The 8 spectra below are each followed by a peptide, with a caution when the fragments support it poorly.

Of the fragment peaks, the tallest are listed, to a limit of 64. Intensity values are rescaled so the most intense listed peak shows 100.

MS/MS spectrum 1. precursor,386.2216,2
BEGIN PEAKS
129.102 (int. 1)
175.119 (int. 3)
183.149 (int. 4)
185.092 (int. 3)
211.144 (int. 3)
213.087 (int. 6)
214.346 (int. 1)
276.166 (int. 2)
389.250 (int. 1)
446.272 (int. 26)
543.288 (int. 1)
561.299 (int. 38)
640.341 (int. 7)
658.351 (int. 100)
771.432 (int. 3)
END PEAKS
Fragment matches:
m/z 175.119: y(1)
m/z 276.166: y(2)
m/z 389.250: y(3)
m/z 446.272: y(4)
m/z 561.299: y(5)
m/z 658.351: y(6)
m/z 211.144: b(2)
m/z 543.288: y(5)-18
m/z 640.341: y(6)-18
m/z 183.149: a(2)
m/z 771.432: parent
m/z 185.092: PD-28 internal
m/z 213.087: PD internal
Candidate: LPDGLTR (very high, 98%)
Mods: none
Elemental formula: C33H58N10O11

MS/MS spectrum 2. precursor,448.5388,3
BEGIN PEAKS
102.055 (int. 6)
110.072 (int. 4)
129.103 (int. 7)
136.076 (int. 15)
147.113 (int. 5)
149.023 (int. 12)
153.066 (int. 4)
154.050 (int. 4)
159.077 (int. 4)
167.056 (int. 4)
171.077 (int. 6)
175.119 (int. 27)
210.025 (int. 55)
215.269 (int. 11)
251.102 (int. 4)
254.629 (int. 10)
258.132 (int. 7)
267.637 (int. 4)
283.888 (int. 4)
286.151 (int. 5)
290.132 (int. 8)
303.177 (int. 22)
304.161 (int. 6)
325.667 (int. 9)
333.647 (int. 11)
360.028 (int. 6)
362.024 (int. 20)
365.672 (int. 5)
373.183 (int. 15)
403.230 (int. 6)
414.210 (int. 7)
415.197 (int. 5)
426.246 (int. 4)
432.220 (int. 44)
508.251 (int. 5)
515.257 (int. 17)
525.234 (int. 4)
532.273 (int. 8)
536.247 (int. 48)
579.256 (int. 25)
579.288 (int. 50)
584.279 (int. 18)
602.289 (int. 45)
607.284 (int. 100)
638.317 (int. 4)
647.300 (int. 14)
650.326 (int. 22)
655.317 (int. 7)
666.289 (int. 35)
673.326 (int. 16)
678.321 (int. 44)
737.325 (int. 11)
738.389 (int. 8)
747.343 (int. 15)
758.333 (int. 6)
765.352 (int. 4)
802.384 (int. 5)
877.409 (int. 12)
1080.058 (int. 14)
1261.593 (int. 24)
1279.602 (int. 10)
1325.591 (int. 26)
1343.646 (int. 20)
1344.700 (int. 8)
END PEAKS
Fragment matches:
m/z 175.119: y(1)
m/z 666.289: y(5)
m/z 333.647: y(5)^2
m/z 737.325: y(6)
m/z 607.284: b(6)
m/z 678.321: b(7)
m/z 602.289: y(5)-64
m/z 673.326: y(6)-64
m/z 579.288: a(6)
m/z 650.326: a(7)
m/z 110.072: H immonium
Candidate: [-17.0265]-QGLSHTADM[+15.9949]QTR (moderate, 65%) or [-17.0265]-QGLSHTADM[+15.9949]TQR (very low, 5%)
These differ by one swap of neighbours.

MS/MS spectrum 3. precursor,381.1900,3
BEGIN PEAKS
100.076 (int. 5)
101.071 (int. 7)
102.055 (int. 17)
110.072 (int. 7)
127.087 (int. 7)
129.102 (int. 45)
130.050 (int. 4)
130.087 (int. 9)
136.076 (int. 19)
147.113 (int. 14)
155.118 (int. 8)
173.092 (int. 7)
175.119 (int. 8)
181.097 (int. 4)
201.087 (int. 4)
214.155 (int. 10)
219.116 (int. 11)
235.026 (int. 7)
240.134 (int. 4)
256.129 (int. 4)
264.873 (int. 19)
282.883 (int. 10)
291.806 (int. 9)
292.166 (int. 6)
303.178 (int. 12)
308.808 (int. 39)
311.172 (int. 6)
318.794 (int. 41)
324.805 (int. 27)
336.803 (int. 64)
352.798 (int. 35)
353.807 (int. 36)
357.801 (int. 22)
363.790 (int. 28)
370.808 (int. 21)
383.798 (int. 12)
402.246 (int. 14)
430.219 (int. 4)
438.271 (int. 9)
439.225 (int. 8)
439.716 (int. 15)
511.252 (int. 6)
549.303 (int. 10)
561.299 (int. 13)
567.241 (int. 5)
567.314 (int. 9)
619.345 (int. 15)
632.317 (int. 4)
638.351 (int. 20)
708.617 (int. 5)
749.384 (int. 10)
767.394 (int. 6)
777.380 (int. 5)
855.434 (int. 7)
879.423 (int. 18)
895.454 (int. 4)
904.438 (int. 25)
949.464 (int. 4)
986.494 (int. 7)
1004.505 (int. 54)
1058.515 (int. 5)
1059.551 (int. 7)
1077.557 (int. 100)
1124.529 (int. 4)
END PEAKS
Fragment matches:
m/z 147.113: y(1)
m/z 438.271: y(3)
m/z 567.314: y(4)
m/z 638.351: y(5)
m/z 767.394: y(6)
m/z 895.454: y(7)
m/z 129.102: y(1)-18
m/z 130.087: y(1)-17
m/z 292.166: y(2)-18
m/z 549.303: y(4)-18
m/z 749.384: y(6)-18
m/z 439.225: y(7)-18^2
m/z 439.716: y(7)-17^2
m/z 311.172: b(3)-64
m/z 511.252: b(5)-64
m/z 219.116: a(2)
m/z 101.071: Q immonium
m/z 102.055: E immonium
m/z 136.076: Y immonium
Candidate: M[+15.9949]VQEAEKYK (very high, 99%)
Mods: oxidation on M1
Elemental formula: C49H80N12O17S

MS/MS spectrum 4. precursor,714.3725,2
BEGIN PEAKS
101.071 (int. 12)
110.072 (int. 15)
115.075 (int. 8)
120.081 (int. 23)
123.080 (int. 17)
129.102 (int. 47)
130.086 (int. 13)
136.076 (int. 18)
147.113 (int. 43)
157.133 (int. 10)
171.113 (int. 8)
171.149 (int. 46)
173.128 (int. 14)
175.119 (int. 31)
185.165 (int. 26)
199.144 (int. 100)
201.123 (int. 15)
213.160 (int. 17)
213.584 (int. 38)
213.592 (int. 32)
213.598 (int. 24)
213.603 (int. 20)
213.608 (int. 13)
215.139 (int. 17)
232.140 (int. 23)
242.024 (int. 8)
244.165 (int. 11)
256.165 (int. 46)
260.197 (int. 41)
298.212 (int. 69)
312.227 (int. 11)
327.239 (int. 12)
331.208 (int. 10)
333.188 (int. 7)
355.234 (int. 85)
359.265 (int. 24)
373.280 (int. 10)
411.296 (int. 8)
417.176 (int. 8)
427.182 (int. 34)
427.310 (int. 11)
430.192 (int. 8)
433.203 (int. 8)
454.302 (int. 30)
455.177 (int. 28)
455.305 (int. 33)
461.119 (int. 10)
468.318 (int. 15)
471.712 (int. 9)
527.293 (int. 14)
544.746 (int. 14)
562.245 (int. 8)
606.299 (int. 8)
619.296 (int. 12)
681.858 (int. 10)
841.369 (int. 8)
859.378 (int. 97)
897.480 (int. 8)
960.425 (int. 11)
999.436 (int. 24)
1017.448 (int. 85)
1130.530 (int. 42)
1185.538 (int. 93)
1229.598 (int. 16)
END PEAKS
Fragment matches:
m/z 147.113: y(1)
m/z 433.203: y(5)
m/z 562.245: y(6)
m/z 859.378: y(9)
m/z 430.192: y(9)^2
m/z 960.425: y(10)
m/z 1017.448: y(11)
m/z 1130.530: y(12)
m/z 1229.598: y(13)
m/z 199.144: b(2)
m/z 298.212: b(3)
m/z 411.296: b(4)
m/z 468.318: b(5)
m/z 129.102: y(1)-18
m/z 130.086: y(1)-17
m/z 841.369: y(9)-18
m/z 471.712: y(10)-18^2
m/z 999.436: y(11)-18
m/z 606.299: y(13)-18^2
m/z 171.149: a(2)
m/z 312.227: VVL internal
m/z 427.182: PAEE internal
Candidate: VVVLGTPAEEDGGGK (very high, 99%)
Mods: none
Elemental formula: C61H102N16O23
Species: Homo sapiens

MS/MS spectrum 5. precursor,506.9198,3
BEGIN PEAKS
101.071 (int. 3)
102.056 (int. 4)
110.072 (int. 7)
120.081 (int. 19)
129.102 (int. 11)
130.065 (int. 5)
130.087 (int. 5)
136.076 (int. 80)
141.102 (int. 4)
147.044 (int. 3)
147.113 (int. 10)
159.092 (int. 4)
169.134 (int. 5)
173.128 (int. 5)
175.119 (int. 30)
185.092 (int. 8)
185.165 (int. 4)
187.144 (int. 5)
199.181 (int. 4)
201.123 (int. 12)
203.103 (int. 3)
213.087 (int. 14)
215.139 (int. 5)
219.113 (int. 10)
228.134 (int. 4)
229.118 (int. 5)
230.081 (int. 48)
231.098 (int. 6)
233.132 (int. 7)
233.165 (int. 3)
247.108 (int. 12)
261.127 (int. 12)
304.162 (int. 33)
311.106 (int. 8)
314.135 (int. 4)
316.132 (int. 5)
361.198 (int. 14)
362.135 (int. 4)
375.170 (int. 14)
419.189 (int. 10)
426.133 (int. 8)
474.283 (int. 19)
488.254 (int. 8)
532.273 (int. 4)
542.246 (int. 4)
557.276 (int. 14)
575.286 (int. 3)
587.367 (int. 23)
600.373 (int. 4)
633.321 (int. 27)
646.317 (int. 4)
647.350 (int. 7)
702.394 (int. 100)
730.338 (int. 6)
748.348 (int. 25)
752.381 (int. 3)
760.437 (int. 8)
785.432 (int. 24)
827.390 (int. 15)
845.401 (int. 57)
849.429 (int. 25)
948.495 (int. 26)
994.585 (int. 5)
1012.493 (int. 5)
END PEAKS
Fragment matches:
m/z 175.119: y(1)
m/z 304.162: y(2)
m/z 419.189: y(3)
m/z 532.273: y(4)
m/z 633.321: y(5)
m/z 748.348: y(6)
m/z 845.401: y(7)
m/z 261.127: b(2)
m/z 375.170: b(3)
m/z 488.254: b(4)
m/z 575.286: b(5)
m/z 730.338: y(6)-18
m/z 827.390: y(7)-18
m/z 557.276: b(5)-18
m/z 233.132: a(2)
m/z 314.135: PDT internal
m/z 542.246: PDTID internal
m/z 102.056: E immonium
Candidate: M[+15.9949]INLSVPDTIDER (very high, 99%)
Mods: oxidation on M1
Elemental formula: C63H107N17O24S

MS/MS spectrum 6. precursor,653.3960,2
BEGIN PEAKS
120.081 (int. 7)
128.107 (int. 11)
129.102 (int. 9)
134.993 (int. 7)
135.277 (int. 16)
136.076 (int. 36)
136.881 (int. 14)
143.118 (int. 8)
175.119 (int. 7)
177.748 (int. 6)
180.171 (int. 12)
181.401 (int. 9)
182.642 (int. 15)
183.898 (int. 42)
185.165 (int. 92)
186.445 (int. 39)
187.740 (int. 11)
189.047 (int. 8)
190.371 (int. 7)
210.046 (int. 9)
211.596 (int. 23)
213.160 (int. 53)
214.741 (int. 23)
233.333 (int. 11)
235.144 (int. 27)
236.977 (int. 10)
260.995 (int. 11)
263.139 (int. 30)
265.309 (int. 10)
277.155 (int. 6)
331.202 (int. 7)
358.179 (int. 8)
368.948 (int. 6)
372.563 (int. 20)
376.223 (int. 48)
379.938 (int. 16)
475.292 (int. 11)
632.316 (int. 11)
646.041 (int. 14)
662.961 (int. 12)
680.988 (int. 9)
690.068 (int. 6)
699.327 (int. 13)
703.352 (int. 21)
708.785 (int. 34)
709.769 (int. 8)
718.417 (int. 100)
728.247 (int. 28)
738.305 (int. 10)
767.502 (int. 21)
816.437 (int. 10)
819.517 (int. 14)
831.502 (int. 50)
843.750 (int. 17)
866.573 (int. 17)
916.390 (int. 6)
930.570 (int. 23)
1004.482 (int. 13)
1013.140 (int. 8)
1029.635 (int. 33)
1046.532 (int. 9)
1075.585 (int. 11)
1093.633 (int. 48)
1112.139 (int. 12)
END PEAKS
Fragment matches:
m/z 718.417: y(6)
m/z 831.502: y(7)
m/z 930.570: y(8)
m/z 1093.633: y(9)
m/z 213.160: b(2)
m/z 376.223: b(3)
m/z 475.292: b(4)
m/z 129.102: y(1)-18
m/z 767.502: y(7)-64
m/z 866.573: y(8)-64
m/z 1029.635: y(9)-64
m/z 185.165: a(2)
m/z 358.179: LPM[+15.9949] internal
m/z 136.076: Y immonium
Candidate: VIYVLPM[+15.9949]LTIK (high, 90%)
Mods: oxidation on M7
Elemental formula: C63H108N12O15S
Species: Homo sapiens

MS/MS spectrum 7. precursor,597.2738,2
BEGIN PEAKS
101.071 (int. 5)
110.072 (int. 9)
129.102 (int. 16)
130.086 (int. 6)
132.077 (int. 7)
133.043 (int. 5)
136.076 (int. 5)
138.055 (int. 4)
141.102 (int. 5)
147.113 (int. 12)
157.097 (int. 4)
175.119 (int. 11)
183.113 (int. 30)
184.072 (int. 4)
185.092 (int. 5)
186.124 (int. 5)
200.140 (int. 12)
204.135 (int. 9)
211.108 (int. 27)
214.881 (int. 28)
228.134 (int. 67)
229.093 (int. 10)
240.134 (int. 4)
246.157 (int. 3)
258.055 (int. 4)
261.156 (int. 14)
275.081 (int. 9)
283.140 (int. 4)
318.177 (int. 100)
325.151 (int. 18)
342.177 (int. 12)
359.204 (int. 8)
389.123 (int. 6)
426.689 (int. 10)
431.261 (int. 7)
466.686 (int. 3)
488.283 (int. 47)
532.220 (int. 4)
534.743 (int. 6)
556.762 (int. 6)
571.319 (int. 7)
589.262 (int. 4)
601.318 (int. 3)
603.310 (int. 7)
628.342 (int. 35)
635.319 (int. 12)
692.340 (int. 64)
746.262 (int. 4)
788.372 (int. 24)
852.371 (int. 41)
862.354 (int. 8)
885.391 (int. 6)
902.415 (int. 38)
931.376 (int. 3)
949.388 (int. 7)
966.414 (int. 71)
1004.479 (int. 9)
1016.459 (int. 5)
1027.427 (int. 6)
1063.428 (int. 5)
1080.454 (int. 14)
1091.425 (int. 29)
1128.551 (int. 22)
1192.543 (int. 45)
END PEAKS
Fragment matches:
m/z 147.113: y(1)
m/z 204.135: y(2)
m/z 261.156: y(3)
m/z 318.177: y(4)
m/z 431.261: y(5)
m/z 488.283: y(6)
m/z 635.319: y(7)
m/z 692.340: y(8)
m/z 852.371: y(9)
m/z 426.689: y(9)^2
m/z 966.414: y(10)
m/z 1080.454: y(11)
m/z 228.134: b(2)
m/z 342.177: b(3)
m/z 129.102: y(1)-18
m/z 130.086: y(1)-17
m/z 186.124: y(2)-18
m/z 571.319: y(7)-64
m/z 628.342: y(8)-64
m/z 788.372: y(9)-64
m/z 902.415: y(10)-64
m/z 949.388: y(10)-17
m/z 1016.459: y(11)-64
m/z 1063.428: y(11)-17
m/z 532.220: y(11)-17^2
m/z 211.108: b(2)-17
m/z 325.151: b(3)-17
m/z 746.262: b(7)-17
m/z 200.140: a(2)
m/z 229.093: NN internal
m/z 275.081: NC[+57.0215] internal
m/z 389.123: NNC[+57.0215] internal
m/z 133.043: C(cam) immonium
Candidate: LNNC[+57.0215]GM[+15.9949]GIGGGK (very high, 99%)
Mods: carbamidomethylation on C4 and oxidation on M6
Elemental formula: C46H80N16O17S2
Species: Homo sapiens

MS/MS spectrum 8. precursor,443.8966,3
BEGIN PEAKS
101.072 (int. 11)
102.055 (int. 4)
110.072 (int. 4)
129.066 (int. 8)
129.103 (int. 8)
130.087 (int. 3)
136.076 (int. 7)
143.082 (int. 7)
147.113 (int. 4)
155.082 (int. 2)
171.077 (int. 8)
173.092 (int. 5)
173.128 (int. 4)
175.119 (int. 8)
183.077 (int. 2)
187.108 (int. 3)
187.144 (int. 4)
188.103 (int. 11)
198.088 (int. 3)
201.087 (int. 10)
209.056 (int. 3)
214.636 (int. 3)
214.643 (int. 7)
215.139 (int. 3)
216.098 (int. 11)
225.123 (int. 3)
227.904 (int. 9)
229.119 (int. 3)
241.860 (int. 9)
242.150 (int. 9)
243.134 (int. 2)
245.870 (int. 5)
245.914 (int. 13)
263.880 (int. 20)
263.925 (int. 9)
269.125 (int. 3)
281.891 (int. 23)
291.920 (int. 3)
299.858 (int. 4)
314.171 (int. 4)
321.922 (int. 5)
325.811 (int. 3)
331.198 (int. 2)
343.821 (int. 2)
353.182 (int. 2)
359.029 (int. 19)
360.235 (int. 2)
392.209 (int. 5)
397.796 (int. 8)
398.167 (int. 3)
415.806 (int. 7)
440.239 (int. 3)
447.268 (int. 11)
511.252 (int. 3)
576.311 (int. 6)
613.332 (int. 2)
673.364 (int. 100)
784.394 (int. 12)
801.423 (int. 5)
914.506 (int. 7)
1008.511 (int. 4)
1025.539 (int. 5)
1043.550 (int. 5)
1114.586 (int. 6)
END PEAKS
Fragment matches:
m/z 175.119: y(1)
m/z 360.235: y(3)
m/z 447.268: y(4)
m/z 576.311: y(5)
m/z 673.364: y(6)
m/z 801.423: y(7)
m/z 914.506: y(8)
m/z 1043.550: y(9)
m/z 1114.586: y(10)
m/z 216.098: b(2)
m/z 784.394: y(7)-17
m/z 392.209: y(7)-18^2
m/z 1025.539: y(9)-18
m/z 198.088: b(2)-18
m/z 269.125: b(3)-18
m/z 398.167: b(4)-18
m/z 511.252: b(5)-18
m/z 188.103: a(2)
m/z 155.082: TA-18 internal
m/z 173.092: TA internal
m/z 183.077: AE-18 internal
m/z 201.087: AE internal
m/z 215.139: EL-28 internal
m/z 225.123: EL-18 internal
m/z 242.150: LQ internal
m/z 243.134: EL internal
m/z 314.171: AEL internal
m/z 101.072: Q immonium
m/z 102.055: E immonium
Candidate: NTAELQPESGKR (very high, 99%)
Mods: none
Elemental formula: C54H92N18O21
Species: Homo sapiens

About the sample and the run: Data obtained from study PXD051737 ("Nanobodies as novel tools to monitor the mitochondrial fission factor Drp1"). Organism of origin: Homo sapiens. Protein digestion was performed with trypsin. Which instrument? Q Exactive HF. Note that fragments of known charge are reported as if singly charged.